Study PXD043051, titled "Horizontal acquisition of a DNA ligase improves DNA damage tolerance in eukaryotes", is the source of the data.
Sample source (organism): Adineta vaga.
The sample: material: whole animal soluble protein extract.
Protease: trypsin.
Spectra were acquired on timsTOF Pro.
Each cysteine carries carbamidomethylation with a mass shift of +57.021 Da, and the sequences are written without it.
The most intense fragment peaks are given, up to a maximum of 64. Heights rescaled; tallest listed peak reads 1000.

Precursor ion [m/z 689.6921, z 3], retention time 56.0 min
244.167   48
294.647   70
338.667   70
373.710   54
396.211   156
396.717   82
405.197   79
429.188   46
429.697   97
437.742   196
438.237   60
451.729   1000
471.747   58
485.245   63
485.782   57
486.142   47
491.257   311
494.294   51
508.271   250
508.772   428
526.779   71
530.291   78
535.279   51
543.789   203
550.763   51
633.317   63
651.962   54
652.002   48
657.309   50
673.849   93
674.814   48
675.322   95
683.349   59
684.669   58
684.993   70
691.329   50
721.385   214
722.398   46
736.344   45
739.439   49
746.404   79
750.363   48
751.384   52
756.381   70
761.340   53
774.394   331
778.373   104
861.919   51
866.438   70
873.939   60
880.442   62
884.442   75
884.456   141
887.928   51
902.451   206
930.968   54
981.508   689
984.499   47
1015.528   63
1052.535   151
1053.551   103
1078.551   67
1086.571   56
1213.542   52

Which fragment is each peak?
721.39 [y6], 884.46 [y7], 981.51 [y8], 491.26 [y8++], 1052.54 [y9], 526.78 [y9++], 866.44 [y15++], 294.65 [b5++], 675.32 [b6], 774.39 [b7], 902.45 [b8], 451.73 [b8++], 1015.53 [b9], 508.27 [b9++], 1086.57 [b10], 543.79 [b10++], 673.85 [b12++], 657.31 [b6-H2O], 756.38 [b7-H2O], 884.44 [b8-H2O], 535.28 [b10-NH3++]

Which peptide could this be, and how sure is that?
HVVHDSVQLAPYFEQLGK
Probability correct: 0.99
Next best: none in contention

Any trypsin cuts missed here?
No missed sites.